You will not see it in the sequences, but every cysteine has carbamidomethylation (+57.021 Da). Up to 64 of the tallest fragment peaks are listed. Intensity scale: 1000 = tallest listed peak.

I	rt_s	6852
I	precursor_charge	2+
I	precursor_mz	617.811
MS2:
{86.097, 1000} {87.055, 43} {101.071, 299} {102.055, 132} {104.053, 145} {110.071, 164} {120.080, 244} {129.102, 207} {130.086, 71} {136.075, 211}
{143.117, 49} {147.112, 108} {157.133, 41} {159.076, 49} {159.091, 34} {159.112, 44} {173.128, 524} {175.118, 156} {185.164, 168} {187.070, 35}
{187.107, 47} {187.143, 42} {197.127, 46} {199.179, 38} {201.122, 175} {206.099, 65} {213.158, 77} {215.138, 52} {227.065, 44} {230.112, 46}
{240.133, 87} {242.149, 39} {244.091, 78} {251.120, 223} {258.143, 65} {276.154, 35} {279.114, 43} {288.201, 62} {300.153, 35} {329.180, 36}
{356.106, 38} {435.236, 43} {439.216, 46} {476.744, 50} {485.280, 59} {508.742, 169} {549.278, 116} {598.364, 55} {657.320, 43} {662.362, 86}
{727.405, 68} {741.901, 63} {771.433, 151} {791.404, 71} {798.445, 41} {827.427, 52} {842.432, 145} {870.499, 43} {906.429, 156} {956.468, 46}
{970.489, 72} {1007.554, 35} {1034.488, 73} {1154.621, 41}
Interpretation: SLQDELNM(ox)LR
Est. probability: 99%
Runners-up: -
Calculated monoisotopic mass: 1233.6023 Da | Stretches of unproven order: S1-L2
Ion assignments: 175.118 -> y1; 288.201 -> y2; 435.236 -> y3; 549.278 -> y4; 662.362 -> y5; 791.404 -> y6; 906.429 -> y7; 1034.488 -> y8; 201.122 -> b2; 329.180 -> b3; 485.280 -> y4-CH4SO; 598.364 -> y5-CH4SO; 727.405 -> y6-CH4SO; 842.432 -> y7-CH4SO; 970.489 -> y8-CH4SO; 508.742 -> y8-H2O 2+; 173.128 -> a2; 242.149 -> internal LQ; 244.091 -> internal QD; 86.097 -> imm. L/I; 87.055 -> imm. N; 101.071 -> imm. Q; 102.055 -> imm. E; 104.053 -> imm. M

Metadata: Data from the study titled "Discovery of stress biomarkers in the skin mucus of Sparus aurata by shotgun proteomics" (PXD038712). In terms of species, the sample is from Sparus aurata. Experimental condition: material: skin mucus; treatment: hypoxia. Protease used: trypsin. Recorded on Q Exactive.